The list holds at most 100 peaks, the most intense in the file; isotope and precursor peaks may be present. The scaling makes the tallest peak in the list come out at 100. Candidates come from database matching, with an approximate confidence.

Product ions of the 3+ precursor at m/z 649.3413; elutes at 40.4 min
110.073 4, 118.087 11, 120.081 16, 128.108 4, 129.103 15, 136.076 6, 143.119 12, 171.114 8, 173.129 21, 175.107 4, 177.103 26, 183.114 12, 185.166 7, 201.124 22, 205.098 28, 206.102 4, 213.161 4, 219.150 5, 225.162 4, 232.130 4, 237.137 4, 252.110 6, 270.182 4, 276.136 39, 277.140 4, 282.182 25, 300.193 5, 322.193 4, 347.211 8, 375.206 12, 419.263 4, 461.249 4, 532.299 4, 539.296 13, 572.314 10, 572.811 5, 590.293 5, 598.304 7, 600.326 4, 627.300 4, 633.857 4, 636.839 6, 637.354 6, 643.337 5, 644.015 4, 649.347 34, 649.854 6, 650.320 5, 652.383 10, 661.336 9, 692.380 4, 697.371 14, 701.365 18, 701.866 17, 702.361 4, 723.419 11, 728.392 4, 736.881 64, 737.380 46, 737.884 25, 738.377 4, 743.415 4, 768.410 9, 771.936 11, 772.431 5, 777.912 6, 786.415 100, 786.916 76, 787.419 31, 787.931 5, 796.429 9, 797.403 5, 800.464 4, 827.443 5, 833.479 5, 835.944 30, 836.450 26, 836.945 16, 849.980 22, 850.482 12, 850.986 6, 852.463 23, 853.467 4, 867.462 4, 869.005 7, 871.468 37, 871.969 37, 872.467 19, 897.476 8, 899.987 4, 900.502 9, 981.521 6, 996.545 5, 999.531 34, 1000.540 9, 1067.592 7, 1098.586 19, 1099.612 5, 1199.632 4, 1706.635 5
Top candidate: GFAVVAEEVRNLAEQSAR (confidence 0.90)
Formula: C83H136N26O28
Precursor error: +0.2 ppm
Intensity explained: 60%
Bonds covered: 10 of 17
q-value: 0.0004
Protein match: Methyl-accepting chemotaxis protein (SAMN02745219_02531, A0A1M6J6X3)
Protein positions: 205-222
Residues whose order the peaks leave open: G1-F2, V9-L12, Q15-R18
Peak annotations: 120.081 immonium F, 143.119 int(AV-CO), 171.114 int(AV), 177.103 a2, 205.098 b2, 206.102 b2 isotope, 270.182 int(AVV), 276.136 b3, 277.140 b3 isotope, 347.211 a4, 375.206 b4, 461.249 y4, 572.314 y10²⁺, 572.811 y10²⁺ isotope, 590.293 y5, 636.839 y11²⁺, 643.337 precursor-H2O³⁺, 649.347 precursor³⁺, 661.336 y6, 701.365 y12²⁺, 701.866 y12²⁺ isotope, 702.361 y12²⁺ 2nd isotope, 736.881 y13²⁺, 737.380 y13²⁺ isotope, 737.884 y13²⁺ 2nd isotope, 786.415 y14²⁺, 786.916 y14²⁺ isotope, 787.419 y14²⁺ 2nd isotope, 827.443 y15-NH3²⁺, 835.944 y15²⁺, 836.450 y15²⁺ isotope, 836.945 y15²⁺ 2nd isotope, 871.468 y16²⁺, 871.969 y16²⁺ isotope, 872.467 y16²⁺ 2nd isotope

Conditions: Biological source: Desulfofundulus sp. TPOSR. Conditions of this sample: strain: TPOSR (DSM 110707); genome: GCF_011393055.1; material: cells; treatment: lactate (20 mM) as electron donor; time: mid-exponential phase. The digestion used trypsin. Fragmentation by HCD; spectra measured on Orbitrap Exploris 480.